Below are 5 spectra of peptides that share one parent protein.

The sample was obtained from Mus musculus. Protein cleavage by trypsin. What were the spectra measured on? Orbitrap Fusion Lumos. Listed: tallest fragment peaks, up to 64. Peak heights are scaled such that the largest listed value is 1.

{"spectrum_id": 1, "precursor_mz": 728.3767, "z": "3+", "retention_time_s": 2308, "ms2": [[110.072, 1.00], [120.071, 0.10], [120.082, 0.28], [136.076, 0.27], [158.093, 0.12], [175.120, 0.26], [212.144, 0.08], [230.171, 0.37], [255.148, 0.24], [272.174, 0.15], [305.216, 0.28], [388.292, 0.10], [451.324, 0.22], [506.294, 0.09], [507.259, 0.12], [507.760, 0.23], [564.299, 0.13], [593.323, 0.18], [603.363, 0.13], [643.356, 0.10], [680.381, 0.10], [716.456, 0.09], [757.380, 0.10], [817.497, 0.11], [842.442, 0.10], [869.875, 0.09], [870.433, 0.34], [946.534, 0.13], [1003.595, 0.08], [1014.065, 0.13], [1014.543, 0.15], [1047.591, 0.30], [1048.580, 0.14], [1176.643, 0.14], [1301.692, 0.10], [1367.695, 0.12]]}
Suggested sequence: [+304.2071]-GGSSYNHETETIFALPR
Estimated confidence: very high
Lower-ranked matches: nothing close
Matched peaks: 175.120 = y1, 272.174 = y2, 603.363 = y5, 716.456 = y6, 817.497 = y7, 946.534 = y8, 1047.591 = y9, 1176.643 = y10, 506.294 = b3, 593.323 = b4, 870.433 = b6, 158.093 = y1-NH3, 255.148 = y2-NH3, 842.442 = a6, 110.072 = imm(H), 120.082 = imm(F), 136.076 = imm(Y), 305.216 = intact tag

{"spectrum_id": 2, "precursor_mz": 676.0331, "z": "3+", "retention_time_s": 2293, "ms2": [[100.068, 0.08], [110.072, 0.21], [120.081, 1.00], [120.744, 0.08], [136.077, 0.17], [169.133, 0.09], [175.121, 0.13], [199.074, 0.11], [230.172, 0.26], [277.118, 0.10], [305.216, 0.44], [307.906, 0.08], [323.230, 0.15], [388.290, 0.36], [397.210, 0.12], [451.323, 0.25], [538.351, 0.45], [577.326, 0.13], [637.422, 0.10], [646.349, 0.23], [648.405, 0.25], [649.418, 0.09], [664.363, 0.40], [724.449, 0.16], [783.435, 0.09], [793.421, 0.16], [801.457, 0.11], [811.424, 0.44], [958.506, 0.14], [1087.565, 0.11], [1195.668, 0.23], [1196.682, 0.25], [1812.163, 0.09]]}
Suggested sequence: [+304.2071]-SGGASFFESQSVSK[+304.2071]
Estimated confidence: very high
Lower-ranked matches: nothing close
Matched peaks: 451.323 = y1, 538.351 = y2, 637.422 = y3, 724.449 = y4, 577.326 = b4, 664.363 = b5, 811.424 = b6, 958.506 = b7, 646.349 = b5-H2O, 793.421 = b6-H2O, 783.435 = a6, 277.118 = internal FE, 120.081 = imm(F), 305.216 = intact tag

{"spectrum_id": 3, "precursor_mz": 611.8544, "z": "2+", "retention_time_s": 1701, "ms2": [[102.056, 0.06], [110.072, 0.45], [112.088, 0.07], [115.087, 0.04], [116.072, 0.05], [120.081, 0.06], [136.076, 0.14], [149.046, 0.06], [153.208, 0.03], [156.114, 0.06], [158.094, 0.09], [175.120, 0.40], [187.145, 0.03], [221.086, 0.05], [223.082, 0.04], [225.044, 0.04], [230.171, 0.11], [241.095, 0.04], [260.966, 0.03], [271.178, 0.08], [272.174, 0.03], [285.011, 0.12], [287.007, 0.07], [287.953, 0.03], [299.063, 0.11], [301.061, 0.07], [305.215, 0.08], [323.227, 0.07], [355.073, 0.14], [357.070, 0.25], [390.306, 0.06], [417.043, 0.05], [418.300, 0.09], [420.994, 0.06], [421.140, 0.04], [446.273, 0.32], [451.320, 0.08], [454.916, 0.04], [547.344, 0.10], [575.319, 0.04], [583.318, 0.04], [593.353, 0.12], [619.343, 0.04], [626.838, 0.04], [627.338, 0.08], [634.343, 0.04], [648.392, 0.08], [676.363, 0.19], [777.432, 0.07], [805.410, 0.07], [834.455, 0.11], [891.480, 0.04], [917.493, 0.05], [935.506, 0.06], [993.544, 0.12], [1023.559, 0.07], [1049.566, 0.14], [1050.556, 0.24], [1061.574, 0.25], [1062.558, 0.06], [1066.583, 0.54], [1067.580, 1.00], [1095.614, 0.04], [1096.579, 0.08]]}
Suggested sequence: [+304.2071]-LETEGTLR
Estimated confidence: very high
Lower-ranked matches: nothing close
Matched peaks: 175.120 = y1, 446.273 = y4, 575.319 = y5, 676.363 = y6, 805.410 = y7, 418.300 = b1, 547.344 = b2, 648.392 = b3, 777.432 = b4, 834.455 = b5, 935.506 = b6, 158.094 = y1-NH3, 271.178 = y2-NH3, 917.493 = b6-H2O, 390.306 = a1, 102.056 = imm(E), 112.088 = imm(R-NH3), 305.215 = intact tag

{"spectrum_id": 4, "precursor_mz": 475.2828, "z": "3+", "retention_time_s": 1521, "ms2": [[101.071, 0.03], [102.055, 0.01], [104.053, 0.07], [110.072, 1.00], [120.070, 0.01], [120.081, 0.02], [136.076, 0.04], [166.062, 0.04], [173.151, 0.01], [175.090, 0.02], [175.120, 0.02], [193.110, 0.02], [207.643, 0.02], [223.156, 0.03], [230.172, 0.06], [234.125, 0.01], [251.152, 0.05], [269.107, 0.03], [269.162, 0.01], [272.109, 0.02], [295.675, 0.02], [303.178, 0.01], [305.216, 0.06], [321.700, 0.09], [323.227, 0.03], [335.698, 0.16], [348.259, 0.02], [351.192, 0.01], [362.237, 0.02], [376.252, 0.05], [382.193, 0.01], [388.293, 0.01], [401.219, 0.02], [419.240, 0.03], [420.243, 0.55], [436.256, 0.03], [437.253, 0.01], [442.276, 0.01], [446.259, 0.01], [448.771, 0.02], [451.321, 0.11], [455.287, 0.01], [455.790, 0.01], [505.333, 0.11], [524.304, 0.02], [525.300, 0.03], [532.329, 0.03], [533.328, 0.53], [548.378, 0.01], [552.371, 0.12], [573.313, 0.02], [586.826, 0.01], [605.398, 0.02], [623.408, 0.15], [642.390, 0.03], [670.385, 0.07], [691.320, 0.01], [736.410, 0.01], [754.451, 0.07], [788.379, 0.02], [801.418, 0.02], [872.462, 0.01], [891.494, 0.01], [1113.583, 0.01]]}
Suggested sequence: [+304.2071]-DIHMATK[+304.2071]
Estimated confidence: very high
Lower-ranked matches: nothing close
Matched peaks: 451.321 = y1, 552.371 = y2, 623.408 = y3, 754.451 = y4, 446.259 = y5++, 420.243 = b1, 533.328 = b2, 670.385 = b3, 335.698 = b3++, 801.418 = b4, 401.219 = b4++, 872.462 = b5, 605.398 = y3-H2O, 437.253 = y5-H2O++, 505.333 = a2, 642.390 = a3, 223.156 = internal IH-CO, 251.152 = internal IH, 269.107 = internal HM, 382.193 = internal IHM, 104.053 = imm(M), 110.072 = imm(H), 305.216 = intact tag

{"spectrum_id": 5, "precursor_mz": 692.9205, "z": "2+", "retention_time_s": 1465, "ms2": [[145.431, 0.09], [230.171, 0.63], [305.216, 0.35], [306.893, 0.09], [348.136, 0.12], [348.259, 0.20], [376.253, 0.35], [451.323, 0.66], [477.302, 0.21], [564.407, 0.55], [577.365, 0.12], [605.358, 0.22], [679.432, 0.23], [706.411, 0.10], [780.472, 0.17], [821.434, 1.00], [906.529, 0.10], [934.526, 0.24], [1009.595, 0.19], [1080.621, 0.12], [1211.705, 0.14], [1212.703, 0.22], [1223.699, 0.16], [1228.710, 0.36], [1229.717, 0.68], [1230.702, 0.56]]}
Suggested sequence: [+304.2071]-ATQTDIK[+304.2071]
Estimated confidence: very high
Lower-ranked matches: nothing close
Matched peaks: 451.323 = y1, 564.407 = y2, 679.432 = y3, 780.472 = y4, 1009.595 = y6, 376.253 = b1, 477.302 = b2, 605.358 = b3, 706.411 = b4, 821.434 = b5, 934.526 = b6, 348.259 = a1, 577.365 = a3, 906.529 = a6, 305.216 = intact tag

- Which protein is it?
  Bridge-like lipid transfer protein family member 1 (Bltp1, A2AAE1).